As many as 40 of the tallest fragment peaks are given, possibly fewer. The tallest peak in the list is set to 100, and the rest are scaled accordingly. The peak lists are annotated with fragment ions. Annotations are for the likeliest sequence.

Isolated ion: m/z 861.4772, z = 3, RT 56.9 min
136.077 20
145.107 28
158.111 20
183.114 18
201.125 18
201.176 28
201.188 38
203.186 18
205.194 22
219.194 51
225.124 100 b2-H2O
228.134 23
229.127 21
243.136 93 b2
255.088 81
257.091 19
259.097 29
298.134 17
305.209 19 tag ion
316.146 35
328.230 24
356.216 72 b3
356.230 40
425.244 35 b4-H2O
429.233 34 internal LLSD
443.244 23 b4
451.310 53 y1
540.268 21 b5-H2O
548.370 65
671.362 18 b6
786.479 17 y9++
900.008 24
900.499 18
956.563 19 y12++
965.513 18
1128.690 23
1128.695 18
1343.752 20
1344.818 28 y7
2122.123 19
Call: [Acetyl]-SLLSDLINLNLSESGTK[iTRAQ8plex]K[iTRAQ8plex]
Est. probability: 0.90
Runners-up: none found
Mods: acetylation on the N-terminus, an iTRAQ 8-plex tag on K17 and an iTRAQ 8-plex tag on K18; Formula: C99[13C]14H196N28[15N]2O37; Calculated monoisotopic mass: 2581.4788 Da; Matched intensity: 41%; Cleavages seen: 7 of 17; Stretches of unproven order: S1-L2, D5-L6, I7-L9, N10-L11, S12-K17

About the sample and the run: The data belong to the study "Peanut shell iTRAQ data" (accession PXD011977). Organism of origin: Arachis hypogaea. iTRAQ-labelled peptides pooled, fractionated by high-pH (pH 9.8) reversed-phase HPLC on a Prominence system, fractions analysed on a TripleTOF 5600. Experimental condition: run type: fraction series; material: shell; extract: high-pH reversed-phase peptide fraction; itraq channels: mixed treatment conditions. Peptides were produced with trypsin as the protease. The instrument used was TripleTOF 5600.